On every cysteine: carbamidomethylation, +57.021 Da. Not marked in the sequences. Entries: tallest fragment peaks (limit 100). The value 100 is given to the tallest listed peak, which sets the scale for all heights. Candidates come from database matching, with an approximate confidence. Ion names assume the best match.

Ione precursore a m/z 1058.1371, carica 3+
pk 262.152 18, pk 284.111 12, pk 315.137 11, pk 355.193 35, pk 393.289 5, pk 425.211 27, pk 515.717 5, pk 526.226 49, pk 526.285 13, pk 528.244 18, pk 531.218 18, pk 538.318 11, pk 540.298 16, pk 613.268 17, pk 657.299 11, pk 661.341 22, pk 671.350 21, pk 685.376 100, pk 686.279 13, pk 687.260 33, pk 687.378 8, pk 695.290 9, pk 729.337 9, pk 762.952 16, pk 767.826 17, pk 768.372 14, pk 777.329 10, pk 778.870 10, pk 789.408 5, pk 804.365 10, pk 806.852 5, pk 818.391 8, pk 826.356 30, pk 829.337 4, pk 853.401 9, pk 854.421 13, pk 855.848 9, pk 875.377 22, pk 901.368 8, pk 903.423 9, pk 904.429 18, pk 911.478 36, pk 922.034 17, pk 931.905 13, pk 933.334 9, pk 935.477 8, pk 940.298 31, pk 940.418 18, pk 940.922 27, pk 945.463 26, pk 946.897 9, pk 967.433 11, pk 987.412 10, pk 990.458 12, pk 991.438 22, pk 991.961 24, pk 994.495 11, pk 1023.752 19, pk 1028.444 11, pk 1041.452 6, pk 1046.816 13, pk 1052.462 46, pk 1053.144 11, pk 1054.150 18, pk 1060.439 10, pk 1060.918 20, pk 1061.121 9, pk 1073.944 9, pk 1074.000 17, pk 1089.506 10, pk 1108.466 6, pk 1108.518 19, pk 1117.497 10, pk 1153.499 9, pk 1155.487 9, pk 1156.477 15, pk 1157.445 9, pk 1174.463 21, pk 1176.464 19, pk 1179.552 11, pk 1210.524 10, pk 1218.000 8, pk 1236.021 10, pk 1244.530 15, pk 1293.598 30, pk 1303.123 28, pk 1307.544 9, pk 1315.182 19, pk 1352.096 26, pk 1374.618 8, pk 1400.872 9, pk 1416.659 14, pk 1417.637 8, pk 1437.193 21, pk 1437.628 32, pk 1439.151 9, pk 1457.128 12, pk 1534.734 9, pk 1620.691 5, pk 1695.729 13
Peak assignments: 262.15 y2 | 425.21 y3 | 685.38 y5 | 935.48 y7 | 1293.60 y11 | 1534.73 y13 | 526.23 b5 | 613.27 b6 | 1028.44 b9 | 940.42 b17++ | 1244.53 b23++ | 1374.62 b25++ | 1089.51 y9-H2O | 853.40 y15-NH3++ | 903.42 y16-H2O++ | 1174.46 b10-NH3 | 767.83 b14-NH3++ | 1620.69 b15-H2O | 875.38 b16-NH3++ | 931.91 b17-NH3++ | 1236.02 b23-NH3++ | 1052.46 prec-NH3+++ | 940.92 b17++ iso1
Possible sequences: {"NGQPESEDK[+43.0058]YGTTTSQLDADGSYFLYSR": "35%", "other": "65%"}
Neutral mass: 3171.389 Da

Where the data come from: Source organism: Ovis aries. Proteins were subjected to digestion with trypsin. The mass spectrometer used for acquisition was timsTOF Pro.